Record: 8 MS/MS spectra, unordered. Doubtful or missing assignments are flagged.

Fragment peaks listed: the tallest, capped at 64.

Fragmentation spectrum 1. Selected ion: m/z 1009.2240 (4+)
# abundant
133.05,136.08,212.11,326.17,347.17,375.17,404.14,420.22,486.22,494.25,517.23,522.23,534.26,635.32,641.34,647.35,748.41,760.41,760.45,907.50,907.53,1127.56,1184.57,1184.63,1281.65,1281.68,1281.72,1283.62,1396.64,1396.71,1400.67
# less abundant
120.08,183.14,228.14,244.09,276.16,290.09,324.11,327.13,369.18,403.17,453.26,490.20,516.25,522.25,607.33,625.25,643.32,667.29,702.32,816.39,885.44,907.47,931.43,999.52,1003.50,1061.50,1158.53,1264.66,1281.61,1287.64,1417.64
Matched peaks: F immonium = 120.08, Y immonium = 136.08, internal ELNE = 486.22, y(5)-H2O = 516.25, y(5)-NH3 = 517.23, internal PGGYFI = 635.32, y(12)^2+ = 641.34, y(7) = 760.41, y(8) = 907.50, y(28)^3+ = 1061.50, y(10) = 1127.56, y(12) = 1281.65
Putative IDs:
1) STYC[Carbamidomethyl]LLNGLTDRDLC[Carbamidomethyl]ELNEC[Carbamidomethyl]PLDPGGYFIINGSEK (60%)
Precursor neutral mass: 4032.867 Da

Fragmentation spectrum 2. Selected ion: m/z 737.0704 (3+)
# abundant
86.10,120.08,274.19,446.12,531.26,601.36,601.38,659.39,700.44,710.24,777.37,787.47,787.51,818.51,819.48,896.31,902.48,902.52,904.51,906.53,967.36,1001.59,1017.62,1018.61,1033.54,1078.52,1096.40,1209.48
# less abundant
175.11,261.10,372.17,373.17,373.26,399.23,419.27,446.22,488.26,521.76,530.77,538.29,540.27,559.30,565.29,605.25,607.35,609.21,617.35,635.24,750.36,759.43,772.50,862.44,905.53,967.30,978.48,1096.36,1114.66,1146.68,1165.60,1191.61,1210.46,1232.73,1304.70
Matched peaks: none made
Putative IDs: unassigned
Precursor neutral mass: 2208.189 Da

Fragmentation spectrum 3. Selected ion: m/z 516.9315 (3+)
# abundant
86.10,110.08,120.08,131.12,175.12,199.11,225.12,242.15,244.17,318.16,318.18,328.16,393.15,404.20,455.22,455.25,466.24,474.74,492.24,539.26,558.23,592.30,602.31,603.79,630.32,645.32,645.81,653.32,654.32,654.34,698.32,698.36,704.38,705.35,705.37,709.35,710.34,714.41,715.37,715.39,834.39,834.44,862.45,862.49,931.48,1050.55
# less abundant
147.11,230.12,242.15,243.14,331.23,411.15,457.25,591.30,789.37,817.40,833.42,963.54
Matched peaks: L/I immonium = 86.10, F immonium = 120.08, y(1) = 147.11, b(2)-NH3 = 225.12, b(2) = 242.15, y(3) = 318.18, y(5) = 602.31, y(11)-H2O^2+ = 645.32, y(11)-NH3^2+ = 645.81, y(11)^2+ = 654.32, y(6)-NH3 = 698.36, y(12)-H2O^2+ = 709.35, y(6) = 715.39, b(7) = 834.39, y(7) = 862.45, y(9) = 1050.55
Putative IDs:
1) LQQESTFLFHGNK (85%)
Modifications: none | Bonds covered: 7 of 12 | Organism: Homo sapiens | Precursor neutral mass: 1547.773 Da

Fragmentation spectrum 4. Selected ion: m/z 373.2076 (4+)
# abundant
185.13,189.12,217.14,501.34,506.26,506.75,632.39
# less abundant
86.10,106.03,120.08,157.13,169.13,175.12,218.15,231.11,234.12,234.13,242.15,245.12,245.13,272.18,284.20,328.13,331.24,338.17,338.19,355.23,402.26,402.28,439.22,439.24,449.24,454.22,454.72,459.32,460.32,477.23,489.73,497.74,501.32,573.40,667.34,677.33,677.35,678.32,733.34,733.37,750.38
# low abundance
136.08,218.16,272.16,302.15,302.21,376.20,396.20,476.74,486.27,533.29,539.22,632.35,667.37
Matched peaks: none made
Putative IDs: none found
Precursor neutral mass: 1488.801 Da

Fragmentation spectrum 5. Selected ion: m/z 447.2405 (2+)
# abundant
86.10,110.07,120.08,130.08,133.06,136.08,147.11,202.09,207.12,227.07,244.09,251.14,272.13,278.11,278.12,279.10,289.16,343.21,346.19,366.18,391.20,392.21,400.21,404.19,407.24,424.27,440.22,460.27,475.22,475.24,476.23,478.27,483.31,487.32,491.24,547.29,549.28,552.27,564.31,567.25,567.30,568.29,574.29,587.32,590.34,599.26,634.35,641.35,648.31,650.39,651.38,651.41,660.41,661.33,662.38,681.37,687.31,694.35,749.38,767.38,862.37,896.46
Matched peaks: none made
Putative IDs: no reliable match
Precursor neutral mass: 892.466 Da

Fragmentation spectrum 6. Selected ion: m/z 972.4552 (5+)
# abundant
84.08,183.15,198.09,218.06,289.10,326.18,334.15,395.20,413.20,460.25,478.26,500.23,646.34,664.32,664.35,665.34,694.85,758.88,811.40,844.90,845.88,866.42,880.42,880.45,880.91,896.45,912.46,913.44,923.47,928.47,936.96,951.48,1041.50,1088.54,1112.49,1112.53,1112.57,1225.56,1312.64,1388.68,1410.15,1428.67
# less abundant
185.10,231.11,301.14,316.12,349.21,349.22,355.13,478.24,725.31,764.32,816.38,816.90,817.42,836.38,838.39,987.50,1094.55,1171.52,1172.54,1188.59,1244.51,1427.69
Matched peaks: none made
Putative IDs: no peptide assigned
Precursor neutral mass: 4857.240 Da

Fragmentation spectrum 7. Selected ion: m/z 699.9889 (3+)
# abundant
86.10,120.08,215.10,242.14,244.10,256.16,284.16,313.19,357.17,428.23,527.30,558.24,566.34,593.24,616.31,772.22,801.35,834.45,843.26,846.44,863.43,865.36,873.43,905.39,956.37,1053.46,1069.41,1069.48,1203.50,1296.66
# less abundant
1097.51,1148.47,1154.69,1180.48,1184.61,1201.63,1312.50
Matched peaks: none made
Putative IDs: unknown
Precursor neutral mass: 2096.945 Da

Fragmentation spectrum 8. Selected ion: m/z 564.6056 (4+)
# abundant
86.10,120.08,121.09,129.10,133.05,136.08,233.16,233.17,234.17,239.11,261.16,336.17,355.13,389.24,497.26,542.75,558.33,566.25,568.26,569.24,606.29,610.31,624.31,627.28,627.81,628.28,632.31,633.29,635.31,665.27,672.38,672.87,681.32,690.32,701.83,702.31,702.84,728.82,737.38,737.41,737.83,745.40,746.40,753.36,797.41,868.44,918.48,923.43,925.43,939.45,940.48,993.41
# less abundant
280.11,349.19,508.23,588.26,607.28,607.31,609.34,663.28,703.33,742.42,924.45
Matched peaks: none made
Putative IDs: none found
Precursor neutral mass: 2254.393 Da

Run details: This one is from Homo sapiens. Deep single-shot proteome profiling of a human induced pluripotent stem cell line using a two-meter monolithic silica C18 capillary column without prefractionation. There are no experimental groups; runs appear to be repeated analyses of three samples. For digestion, trypsin was used. Run on TripleTOF 5600.